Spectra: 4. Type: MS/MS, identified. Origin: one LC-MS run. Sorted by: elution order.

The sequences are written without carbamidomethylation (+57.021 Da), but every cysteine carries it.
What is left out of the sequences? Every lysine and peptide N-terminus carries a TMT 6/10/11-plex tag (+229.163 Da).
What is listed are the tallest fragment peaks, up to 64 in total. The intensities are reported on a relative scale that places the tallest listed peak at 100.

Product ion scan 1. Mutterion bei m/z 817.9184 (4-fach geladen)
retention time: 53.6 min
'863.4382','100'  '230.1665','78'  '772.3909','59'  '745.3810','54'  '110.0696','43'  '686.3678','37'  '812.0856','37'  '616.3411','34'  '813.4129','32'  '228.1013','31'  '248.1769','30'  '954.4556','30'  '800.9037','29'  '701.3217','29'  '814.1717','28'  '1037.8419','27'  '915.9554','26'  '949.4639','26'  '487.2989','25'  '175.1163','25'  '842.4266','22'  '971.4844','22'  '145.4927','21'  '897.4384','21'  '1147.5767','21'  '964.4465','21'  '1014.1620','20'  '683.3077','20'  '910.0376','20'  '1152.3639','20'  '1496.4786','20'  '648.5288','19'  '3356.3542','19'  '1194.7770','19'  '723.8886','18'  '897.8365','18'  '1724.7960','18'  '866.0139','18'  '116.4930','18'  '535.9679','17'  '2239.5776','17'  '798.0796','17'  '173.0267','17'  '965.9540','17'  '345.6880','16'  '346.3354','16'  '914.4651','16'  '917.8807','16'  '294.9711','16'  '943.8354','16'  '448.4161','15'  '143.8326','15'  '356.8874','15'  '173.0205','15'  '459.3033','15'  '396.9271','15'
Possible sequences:
1. SGLEEPGKDGDGQTLANGLGPVGESNRR [good]
Monoisotopic mass: 3267.6849 Da | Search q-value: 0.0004
Peaks accounted for:
'863.4382','100'[y17^2+]  '230.1665','78'[intact tag]  '772.3909','59'[b11^2+]  '745.3810','54'[b5]  '110.0696','43'[n/a]  '686.3678','37'[b9^2+]  '812.0856','37'[n/a]  '616.3411','34'[b4]  '813.4129','32'[precursor-H2O^4+]  '228.1013','31'[n/a]  '248.1769','30'[n/a]  '954.4556','30'[y9-NH3]  '800.9037','29'[b12^2+]  '701.3217','29'[y6-NH3]  '814.1717','28'[n/a]  '1037.8419','27'[n/a]  '915.9554','26'[n/a]  '949.4639','26'[y19^2+]  '487.2989','25'[b3]  '175.1163','25'[y1]  '842.4266','22'[b6]  '971.4844','22'[y9]  '145.4927','21'[n/a]  '897.4384','21'[y8-NH3]  '1147.5767','21'[n/a]  '964.4465','21'[n/a]  '1014.1620','20'[n/a]  '683.3077','20'[n/a]  '910.0376','20'[n/a]  '1152.3639','20'[n/a]  '1496.4786','20'[n/a]  '648.5288','19'[n/a]  '3356.3542','19'[n/a]  '1194.7770','19'[n/a]  '723.8886','18'[n/a]  '897.8365','18'[n/a]  '1724.7960','18'[n/a]  '866.0139','18'[n/a]  '116.4930','18'[n/a]  '535.9679','17'[n/a]  '2239.5776','17'[n/a]  '798.0796','17'[n/a]  '173.0267','17'[n/a]  '965.9540','17'[n/a]  '345.6880','16'[n/a]  '346.3354','16'[n/a]  '914.4651','16'[y8]  '917.8807','16'[n/a]  '294.9711','16'[n/a]  '943.8354','16'[n/a]  '448.4161','15'[n/a]  '143.8326','15'[n/a]  '356.8874','15'[n/a]  '173.0205','15'[n/a]  '459.3033','15'[a3]  '396.9271','15'[n/a]

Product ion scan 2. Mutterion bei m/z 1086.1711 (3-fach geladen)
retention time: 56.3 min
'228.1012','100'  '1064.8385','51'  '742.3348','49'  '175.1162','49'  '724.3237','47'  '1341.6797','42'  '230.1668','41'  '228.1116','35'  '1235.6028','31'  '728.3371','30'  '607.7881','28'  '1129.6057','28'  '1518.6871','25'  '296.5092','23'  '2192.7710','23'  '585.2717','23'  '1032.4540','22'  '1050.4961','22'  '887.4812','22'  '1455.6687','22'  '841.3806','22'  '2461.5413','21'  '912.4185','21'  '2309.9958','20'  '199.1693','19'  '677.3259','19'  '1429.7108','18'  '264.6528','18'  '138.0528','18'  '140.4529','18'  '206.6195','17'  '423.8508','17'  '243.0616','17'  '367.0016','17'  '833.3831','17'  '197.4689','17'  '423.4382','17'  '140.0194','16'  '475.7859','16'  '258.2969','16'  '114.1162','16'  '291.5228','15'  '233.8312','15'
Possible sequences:
1. YSEDSRETTGGAPTM[Oxidation]SPDLEQEQLTIR [good]
Monoisotopic mass: 3255.5404 Da | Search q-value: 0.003
Peaks accounted for:
'228.1012','100'[n/a]  '1064.8385','51'[precursor-CH4SO^3+]  '742.3348','49'[b12^2+]  '175.1162','49'[y1]  '724.3237','47'[b4]  '1341.6797','42'[y11]  '230.1668','41'[intact tag]  '228.1116','35'[n/a]  '1235.6028','31'[n/a]  '728.3371','30'[n/a]  '607.7881','28'[n/a]  '1129.6057','28'[y9]  '1518.6871','25'[n/a]  '296.5092','23'[n/a]  '2192.7710','23'[n/a]  '585.2717','23'[n/a]  '1032.4540','22'[n/a]  '1050.4961','22'[n/a]  '887.4812','22'[y7]  '1455.6687','22'[n/a]  '841.3806','22'[b14^2+]  '2461.5413','21'[n/a]  '912.4185','21'[n/a]  '2309.9958','20'[n/a]  '199.1693','19'[n/a]  '677.3259','19'[n/a]  '1429.7108','18'[n/a]  '264.6528','18'[n/a]  '138.0528','18'[n/a]  '140.4529','18'[n/a]  '206.6195','17'[n/a]  '423.8508','17'[n/a]  '243.0616','17'[n/a]  '367.0016','17'[n/a]  '833.3831','17'[n/a]  '197.4689','17'[n/a]  '423.4382','17'[n/a]  '140.0194','16'[n/a]  '475.7859','16'[n/a]  '258.2969','16'[n/a]  '114.1162','16'[n/a]  '291.5228','15'[n/a]  '233.8312','15'[n/a]

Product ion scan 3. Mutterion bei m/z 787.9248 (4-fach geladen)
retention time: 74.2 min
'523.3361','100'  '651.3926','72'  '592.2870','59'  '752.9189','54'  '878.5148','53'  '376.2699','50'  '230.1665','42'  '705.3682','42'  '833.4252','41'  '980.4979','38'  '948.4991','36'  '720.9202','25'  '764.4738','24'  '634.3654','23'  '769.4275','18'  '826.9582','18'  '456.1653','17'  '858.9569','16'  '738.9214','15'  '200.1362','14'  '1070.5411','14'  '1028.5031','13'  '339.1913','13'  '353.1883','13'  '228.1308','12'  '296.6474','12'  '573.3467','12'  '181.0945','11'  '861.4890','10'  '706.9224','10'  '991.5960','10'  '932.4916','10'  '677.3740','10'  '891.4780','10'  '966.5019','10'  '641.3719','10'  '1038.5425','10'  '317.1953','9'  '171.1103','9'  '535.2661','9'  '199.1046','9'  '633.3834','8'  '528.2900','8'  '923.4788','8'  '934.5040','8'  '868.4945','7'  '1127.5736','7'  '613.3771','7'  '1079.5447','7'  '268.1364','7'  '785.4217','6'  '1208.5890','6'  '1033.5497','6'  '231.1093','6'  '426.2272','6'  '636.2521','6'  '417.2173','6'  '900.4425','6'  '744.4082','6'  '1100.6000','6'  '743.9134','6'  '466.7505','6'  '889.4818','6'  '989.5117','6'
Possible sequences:
1. GTM[Oxidation]GLQVGASKPDENPTINLQFK [firm]
Monoisotopic mass: 3147.7207 Da | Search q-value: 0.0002
Peaks accounted for:
'523.3361','100'[y2]  '651.3926','72'[y3]  '592.2870','59'[b4]  '752.9189','54'[b11^2+]  '878.5148','53'[y5]  '376.2699','50'[y1]  '230.1665','42'[intact tag]  '705.3682','42'[b5]  '833.4252','41'[b6]  '980.4979','38'[b15^2+]  '948.4991','36'[n/a]  '720.9202','25'[n/a]  '764.4738','24'[y4]  '634.3654','23'[y3-NH3]  '769.4275','18'[b6-CH4SO]  '826.9582','18'[n/a]  '456.1653','17'[internal PDEN]  '858.9569','16'[b13^2+]  '738.9214','15'[n/a]  '200.1362','14'[internal QV-CO]  '1070.5411','14'[b17-H2O^2+]  '1028.5031','13'[n/a]  '339.1913','13'[n/a]  '353.1883','13'[n/a]  '228.1308','12'[internal QV]  '296.6474','12'[n/a]  '573.3467','12'[internal GASK]  '181.0945','11'[internal PT-H2O]  '861.4890','10'[y5-NH3]  '706.9224','10'[n/a]  '991.5960','10'[y6]  '932.4916','10'[b7]  '677.3740','10'[a5]  '891.4780','10'[n/a]  '966.5019','10'[n/a]  '641.3719','10'[b5-CH4SO]  '1038.5425','10'[n/a]  '317.1953','9'[n/a]  '171.1103','9'[internal GL]  '535.2661','9'[b3]  '199.1046','9'[internal PT]  '633.3834','8'[y3-H2O]  '528.2900','8'[b4-CH4SO]  '923.4788','8'[b14^2+]  '934.5040','8'[n/a]  '868.4945','7'[b7-CH4SO]  '1127.5736','7'[b18-NH3^2+]  '613.3771','7'[internal ASKP]  '1079.5447','7'[b17^2+]  '268.1364','7'[n/a]  '785.4217','6'[n/a]  '1208.5890','6'[n/a]  '1033.5497','6'[n/a]  '231.1093','6'[n/a]  '426.2272','6'[internal NPTI]  '636.2521','6'[n/a]  '417.2173','6'[n/a]  '900.4425','6'[n/a]  '744.4082','6'[b11-NH3^2+]  '1100.6000','6'[n/a]  '743.9134','6'[b11-H2O^2+]  '466.7505','6'[n/a]  '889.4818','6'[n/a]  '989.5117','6'[b8]

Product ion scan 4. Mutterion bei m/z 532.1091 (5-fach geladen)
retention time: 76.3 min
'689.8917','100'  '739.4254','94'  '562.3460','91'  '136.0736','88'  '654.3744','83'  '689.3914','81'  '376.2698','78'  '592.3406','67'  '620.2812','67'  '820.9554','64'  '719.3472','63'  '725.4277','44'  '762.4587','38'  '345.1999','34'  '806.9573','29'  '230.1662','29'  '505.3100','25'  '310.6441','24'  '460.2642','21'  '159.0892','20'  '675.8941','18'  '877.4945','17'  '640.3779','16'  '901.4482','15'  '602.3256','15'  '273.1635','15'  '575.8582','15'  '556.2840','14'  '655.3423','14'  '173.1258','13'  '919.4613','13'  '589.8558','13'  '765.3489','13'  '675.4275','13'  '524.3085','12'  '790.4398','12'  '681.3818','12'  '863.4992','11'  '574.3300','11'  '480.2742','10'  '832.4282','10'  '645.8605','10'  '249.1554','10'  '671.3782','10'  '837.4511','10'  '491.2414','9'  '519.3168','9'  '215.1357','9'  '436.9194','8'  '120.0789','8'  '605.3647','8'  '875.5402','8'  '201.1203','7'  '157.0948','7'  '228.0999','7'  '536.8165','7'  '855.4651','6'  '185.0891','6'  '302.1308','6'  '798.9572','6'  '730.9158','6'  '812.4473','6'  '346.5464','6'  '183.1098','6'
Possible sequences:
1. RREPLPSLEAVYLITPSEK [firm]
Monoisotopic mass: 2655.5365 Da | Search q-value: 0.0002
Peaks accounted for:
'689.8917','100'[b10^2+]  '739.4254','94'[b11^2+]  '562.3460','91'[n/a]  '136.0736','88'[Y immonium]  '654.3744','83'[b9^2+]  '689.3914','81'[y4]  '376.2698','78'[y1]  '592.3406','67'[y3]  '620.2812','67'[n/a]  '820.9554','64'[b12^2+]  '719.3472','63'[n/a]  '725.4277','44'[n/a]  '762.4587','38'[n/a]  '345.1999','34'[y4^2+]  '806.9573','29'[n/a]  '230.1662','29'[intact tag]  '505.3100','25'[y2]  '310.6441','24'[n/a]  '460.2642','21'[b10^3+]  '159.0892','20'[n/a]  '675.8941','18'[n/a]  '877.4945','17'[b13^2+]  '640.3779','16'[n/a]  '901.4482','15'[n/a]  '602.3256','15'[n/a]  '273.1635','15'[n/a]  '575.8582','15'[n/a]  '556.2840','14'[n/a]  '655.3423','14'[n/a]  '173.1258','13'[internal SL-CO]  '919.4613','13'[n/a]  '589.8558','13'[b8^2+]  '765.3489','13'[n/a]  '675.4275','13'[n/a]  '524.3085','12'[b7-H2O^2+]  '790.4398','12'[y5]  '681.3818','12'[b10-NH3^2+]  '863.4992','11'[n/a]  '574.3300','11'[y3-H2O]  '480.2742','10'[n/a]  '832.4282','10'[n/a]  '645.8605','10'[b9-NH3^2+]  '249.1554','10'[n/a]  '671.3782','10'[y4-H2O]  '837.4511','10'[n/a]  '491.2414','9'[n/a]  '519.3168','9'[n/a]  '215.1357','9'[internal IT]  '436.9194','8'[n/a]  '120.0789','8'[n/a]  '605.3647','8'[n/a]  '875.5402','8'[n/a]  '201.1203','7'[internal SL]  '157.0948','7'[internal PS-CO]  '228.0999','7'[n/a]  '536.8165','7'[n/a]  '855.4651','6'[n/a]  '185.0891','6'[internal PS]  '302.1308','6'[n/a]  '798.9572','6'[n/a]  '730.9158','6'[b11-NH3^2+]  '812.4473','6'[b12-NH3^2+]  '346.5464','6'[n/a]  '183.1098','6'[internal SL-H2O]

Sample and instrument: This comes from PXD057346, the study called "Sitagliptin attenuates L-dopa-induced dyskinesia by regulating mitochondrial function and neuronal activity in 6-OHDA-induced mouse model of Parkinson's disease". Sample source (organism): Mus musculus. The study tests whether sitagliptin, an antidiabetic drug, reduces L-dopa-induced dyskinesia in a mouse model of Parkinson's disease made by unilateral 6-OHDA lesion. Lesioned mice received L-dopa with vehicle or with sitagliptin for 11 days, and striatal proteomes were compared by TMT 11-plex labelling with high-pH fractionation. Recorded for this sample: run type: fraction series; material: striatum; mixed conditions: vehicle + L-dopa and sitagliptin + L-dopa; fraction: fraction 11. Proteolysis: trypsin. Instrument = Orbitrap Exploris 240; fragmentation = HCD.